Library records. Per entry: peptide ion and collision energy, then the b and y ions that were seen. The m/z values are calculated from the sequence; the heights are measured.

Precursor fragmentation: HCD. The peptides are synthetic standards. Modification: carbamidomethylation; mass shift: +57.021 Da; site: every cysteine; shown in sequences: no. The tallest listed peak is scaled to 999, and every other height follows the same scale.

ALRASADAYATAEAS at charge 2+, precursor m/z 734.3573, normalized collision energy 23
177.087 94 <y2>
185.128 73 <b2>
306.130 118 <y3>
377.167 91 <y4>
478.214 114 <y5>
495.754 248 <b10++>
546.278 366 <b11++>
581.796 238 <b12++>
646.318 999 <b13++>
681.836 446 <b14++>
756.400 137 <b8>
919.463 312 <b9>
990.500 481 <b10>
1091.548 311 <b11>
1162.585 221 <b12>
1291.628 128 <b13>

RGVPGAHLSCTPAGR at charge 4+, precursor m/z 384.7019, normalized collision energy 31
175.119 211 <y1>
200.619 231 <y4++>
214.130 36 <b2>
232.140 156 <y2>
303.178 428 <y3>
313.198 192 <b3>
338.188 755 <b7++>
394.730 284 <b8++>
400.230 999 <y4>
438.246 438 <b9++>
467.272 57 <b5>
501.278 41 <y5>
518.261 73 <b10++>
538.310 367 <b6>
675.369 172 <b7>
788.453 13 <b8>

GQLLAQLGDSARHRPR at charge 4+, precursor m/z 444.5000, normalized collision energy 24
186.087 296 <b2>
299.171 80 <b3>
388.883 23 <y10+++>
431.569 80 <y11+++>
440.255 237 <y7++>
455.248 491 <y12+++>
492.943 724 <y13+++>
497.768 23 <y8++>
526.279 149 <y9++>
530.638 999 <y14+++>
534.294 15 <b15+++>
565.332 18 <y4>
582.821 177 <y10++>
646.850 112 <y11++>
674.360 31 <b13++>
682.369 334 <y12++>
738.911 39 <y13++>

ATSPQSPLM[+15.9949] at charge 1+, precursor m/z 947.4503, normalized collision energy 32
166.053 221 <y1>
173.092 3 <b2>
260.124 7 <b3>
279.137 180 <y2>
357.177 12 <b4>
376.190 999 <y3>
463.222 450 <y4>
485.235 26 <b5>
572.267 43 <b6>
591.281 11 <y5>
669.320 7 <b7>
688.333 246 <y6>
775.365 47 <y7>
782.404 13 <b8>

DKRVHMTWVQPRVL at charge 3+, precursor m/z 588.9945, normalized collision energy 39
132.102 999 <y1>
231.170 164 <y2>
244.129 234 <b2>
318.682 251 <b5++>
387.271 92 <y3>
400.230 181 <b3>
434.727 196 <b7++>
484.324 888 <y4>
499.299 92 <b4>
527.766 159 <b8++>
612.383 515 <y5>
636.358 211 <b5>
711.451 677 <y6>
767.398 80 <b6>
897.531 428 <y7>
998.578 250 <y8>
1129.619 85 <y9>

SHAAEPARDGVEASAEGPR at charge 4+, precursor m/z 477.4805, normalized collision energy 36
175.119 315 <y1>
225.098 999 <b2>
272.172 50 <y2>
296.135 397 <b3>
297.138 41 <b6++>
329.193 687 <y3>
367.172 92 <b4>
410.707 29 <b8++>
458.230 574 <y9++>
458.236 574 <y4>
468.220 92 <b9++>
496.215 152 <b5>
496.731 149 <b10++>
529.273 365 <y5>
546.265 195 <b11++>
610.786 220 <b12++>
616.305 354 <y6>
646.305 40 <b13++>
687.342 110 <y7>
992.454 33 <b10>

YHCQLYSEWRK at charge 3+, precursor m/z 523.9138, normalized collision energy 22
147.113 31 <y1>
245.150 44 <y3++>
295.113 28 <b4++>
301.130 382 <b2>
303.214 18 <y2>
309.672 17 <y4++>
351.655 67 <b5++>
353.188 108 <y5++>
433.187 56 <b6++>
434.719 122 <y6++>
461.160 38 <b3>
476.703 39 <b7++>
489.293 97 <y3>
555.291 67 <y8++>
589.219 145 <b4>
618.336 96 <y4>
635.306 999 <y9++>
702.303 292 <b5>
703.835 155 <y10++>
705.368 442 <y5>
712.314 47 <b10++>
865.366 69 <b6>
868.431 148 <y6>
952.398 22 <b7>

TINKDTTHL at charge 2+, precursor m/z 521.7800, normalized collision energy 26
132.102 18 <y1>
215.139 314 <b2>
269.161 166 <y2>
329.182 70 <b3>
370.208 25 <y3>
414.714 615 <y7++>
456.233 392 <b8++>
471.256 204 <y4>
572.304 86 <b5>
586.283 199 <y5>
673.352 21 <b6>
714.378 187 <y6>
774.399 133 <b7>
828.421 999 <y7>
911.458 30 <b8>
941.505 11 <y8>

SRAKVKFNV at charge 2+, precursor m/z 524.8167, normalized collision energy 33
118.086 236 <y1>
232.129 413 <y2>
254.150 147 <y4++>
335.722 305 <b6++>
409.256 689 <b7++>
466.277 873 <b8++>
507.293 241 <y4>
542.341 444 <b5>
670.436 999 <b6>
817.504 434 <b7>

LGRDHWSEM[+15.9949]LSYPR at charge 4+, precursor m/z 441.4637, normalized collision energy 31
136.589 47 <y2++>
171.113 51 <b2>
175.119 547 <y1>
272.172 785 <y2>
290.154 90 <b5++>
327.823 87 <b8+++>
376.835 72 <b9+++>
383.193 202 <b6++>
426.709 267 <b7++>
435.235 899 <y3>
443.540 70 <b11+++>
491.230 999 <b8++>
522.267 900 <y4>
564.748 867 <b9++>
579.300 274 <b5>
621.290 68 <b10++>
635.351 157 <y5>
664.806 32 <b11++>
765.379 127 <b6>
981.454 56 <b8>

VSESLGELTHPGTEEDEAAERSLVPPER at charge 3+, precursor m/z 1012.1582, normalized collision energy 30
175.119 214 <y1>
187.108 55 <b2>
316.150 16 <b3>
401.214 21 <y3>
403.182 75 <b4>
477.280 36 <y8++>
498.267 275 <y4>
516.266 19 <b5>
573.288 9 <b6>
577.320 10 <y10++>
597.336 20 <y5>
612.838 100 <y11++>
677.360 219 <y12++>
702.330 50 <b7>
710.420 14 <y6>
734.873 33 <y13++>
797.452 50 <y7>
799.394 50 <y14++>
815.415 32 <b8>
863.916 22 <y15++>
914.440 24 <y16++>
916.462 36 <b9>
942.950 75 <y17++>
953.553 31 <y8>
991.477 999 <y18++>
1053.521 118 <b10>
1060.006 177 <y19++>
1110.530 189 <y20++>
1119.511 13 <b21++>
1167.072 88 <y21++>
1231.593 28 <y22++>
1260.104 117 <y23++>
1308.643 14 <b13>
1316.646 21 <y24++>
1317.630 75 <b25++>
1353.712 30 <y12>
1681.755 15 <b16>

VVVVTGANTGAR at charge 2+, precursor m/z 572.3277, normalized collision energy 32
175.119 35 <y1>
199.144 999 <b2>
246.156 6 <y2>
298.213 473 <b3>
303.178 22 <y3>
323.667 1 <y7++>
374.191 56 <y8++>
397.281 49 <b4>
404.225 28 <y4>
423.725 19 <y9++>
473.259 6 <y10++>
498.329 18 <b5>
518.268 61 <y5>
555.350 4 <b6>
589.305 77 <y6>
646.327 483 <y7>
747.374 923 <y8>
846.443 526 <y9>
945.511 478 <y10>
1044.580 17 <y11>

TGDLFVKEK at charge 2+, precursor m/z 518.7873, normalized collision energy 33
147.113 131 <y1>
159.076 370 <b2>
274.103 999 <b3>
276.155 156 <y2>
325.697 35 <y5++>
382.239 90 <y6++>
387.187 100 <b4>
404.250 378 <y3>
439.753 110 <y7++>
468.263 229 <y8++>
503.319 384 <y4>
534.256 72 <b5>
633.324 30 <b6>
650.387 670 <y5>
761.419 10 <b7>
763.471 317 <y6>
878.498 270 <y7>
890.462 43 <b8>
935.520 211 <y8>